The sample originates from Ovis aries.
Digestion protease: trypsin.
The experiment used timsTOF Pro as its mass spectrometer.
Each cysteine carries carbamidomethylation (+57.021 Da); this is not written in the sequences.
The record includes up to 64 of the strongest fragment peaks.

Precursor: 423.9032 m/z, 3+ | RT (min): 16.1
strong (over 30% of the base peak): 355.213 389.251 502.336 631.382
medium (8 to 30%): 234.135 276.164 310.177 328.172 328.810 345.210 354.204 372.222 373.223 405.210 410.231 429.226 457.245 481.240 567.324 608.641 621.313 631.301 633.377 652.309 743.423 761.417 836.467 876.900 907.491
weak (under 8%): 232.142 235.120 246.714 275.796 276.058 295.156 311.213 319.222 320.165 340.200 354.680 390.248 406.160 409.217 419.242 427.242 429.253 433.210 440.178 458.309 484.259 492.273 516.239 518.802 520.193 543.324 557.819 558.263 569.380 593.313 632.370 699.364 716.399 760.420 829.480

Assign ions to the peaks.
y2 at 276.164 | y3 at 389.251 | y4 at 502.336 | y5 at 631.382 | y6 at 760.420 | y7 at 907.491 | b2 at 235.120 | b5^2 at 320.165 | y3-17 at 372.222 | y9-18^2 at 557.819 | b4-18 at 492.273 | b5-18 at 621.313 | internal PKF at 373.223 | internal FEE at 406.160

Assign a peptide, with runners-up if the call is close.
  HPKFEEILTR [99%]